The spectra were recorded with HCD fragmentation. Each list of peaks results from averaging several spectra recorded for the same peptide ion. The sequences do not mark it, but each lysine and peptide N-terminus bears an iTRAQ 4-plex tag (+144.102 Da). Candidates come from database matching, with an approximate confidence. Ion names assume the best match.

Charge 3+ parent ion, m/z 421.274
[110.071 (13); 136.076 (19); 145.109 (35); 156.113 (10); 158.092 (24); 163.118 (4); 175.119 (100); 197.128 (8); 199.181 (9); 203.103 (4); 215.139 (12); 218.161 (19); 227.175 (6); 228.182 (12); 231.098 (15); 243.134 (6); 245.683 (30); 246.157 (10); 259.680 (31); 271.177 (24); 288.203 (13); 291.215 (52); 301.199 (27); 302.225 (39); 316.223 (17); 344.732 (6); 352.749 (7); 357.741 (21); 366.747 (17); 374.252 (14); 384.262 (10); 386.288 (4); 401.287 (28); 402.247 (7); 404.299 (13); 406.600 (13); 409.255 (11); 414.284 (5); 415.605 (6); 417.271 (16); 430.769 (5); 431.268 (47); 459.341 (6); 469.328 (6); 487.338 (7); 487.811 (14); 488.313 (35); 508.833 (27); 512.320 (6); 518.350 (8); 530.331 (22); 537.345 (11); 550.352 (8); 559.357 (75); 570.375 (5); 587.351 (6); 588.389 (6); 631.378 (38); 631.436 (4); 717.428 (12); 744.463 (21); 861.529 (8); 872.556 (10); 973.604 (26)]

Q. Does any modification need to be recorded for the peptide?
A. Negative.

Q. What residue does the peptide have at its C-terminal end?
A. R = arginine.

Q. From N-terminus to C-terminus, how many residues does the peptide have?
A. 8 residues in total.

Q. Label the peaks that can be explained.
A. y_1 +R = 175.119; y_2 +L = 288.203; y_3 +L = 401.287; y_4 +E = 530.331; y_5 +T = 631.378; y_6 +I = 744.463; y_7^2 +K = 508.833; b_1 +T = 246.157; b_2 +K = 518.350; b_2^2 = 259.680; b_3 +I = 631.436; b_3^2 = 316.223; b_4^2 +T = 366.747; b_5 +E = 861.529; b_5^2 = 431.268; b_6^2 +L = 487.811; y_1-NH3 = 158.092; y_2-NH3 = 271.177; y_3-NH3 = 384.262; y_4-H2O = 512.320; b_4-H2O^2 = 357.741; a_1 = 218.161; internal-IT-H2O = 197.128; internal-LL-CO = 199.181; internal-TE-CO = 203.103; internal-IT = 215.139; internal-LL = 227.175; internal-TE = 231.098; internal-EL = 243.134; internal-KI = 386.288; internal-KIT-H2O = 469.328; internal-KIT = 487.338; intact tag = 145.109

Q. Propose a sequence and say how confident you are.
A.
* TKITELLR 99%